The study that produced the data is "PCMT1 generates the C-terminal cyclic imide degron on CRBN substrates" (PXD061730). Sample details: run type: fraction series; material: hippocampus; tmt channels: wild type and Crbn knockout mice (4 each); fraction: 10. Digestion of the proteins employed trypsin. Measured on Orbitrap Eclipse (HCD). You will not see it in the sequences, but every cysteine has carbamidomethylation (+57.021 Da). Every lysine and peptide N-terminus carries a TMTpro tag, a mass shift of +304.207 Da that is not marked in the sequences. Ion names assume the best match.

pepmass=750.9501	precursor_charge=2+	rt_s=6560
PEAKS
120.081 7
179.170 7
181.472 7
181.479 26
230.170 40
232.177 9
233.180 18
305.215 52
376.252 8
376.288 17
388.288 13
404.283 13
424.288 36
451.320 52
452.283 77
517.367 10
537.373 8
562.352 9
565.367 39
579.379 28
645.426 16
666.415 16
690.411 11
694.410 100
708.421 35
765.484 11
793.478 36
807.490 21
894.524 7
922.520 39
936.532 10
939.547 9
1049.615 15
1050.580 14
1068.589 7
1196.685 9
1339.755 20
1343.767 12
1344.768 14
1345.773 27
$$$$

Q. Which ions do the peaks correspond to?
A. 451.32 = y1 +K | 579.38 = y2 +Q | 708.42 = y3 +E | 807.49 = y4 +V | 936.53 = y5 +E | 1049.62 = y6 +L | 452.28 = b1 +F | 565.37 = b2 +L | 694.41 = b3 +E | 793.48 = b4 +V | 922.52 = b5 +E | 1050.58 = b6 +Q | 562.35 = y2-NH3 | 690.41 = y3-H2O | 424.29 = a1 | 537.37 = a2 | 666.42 = a3 | 765.48 = a4 | 894.52 = a5 | 120.08 = imm F | 305.22 = whole tag

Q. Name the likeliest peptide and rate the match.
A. FLEVEQK
ID confidence: 0.99
Next best: none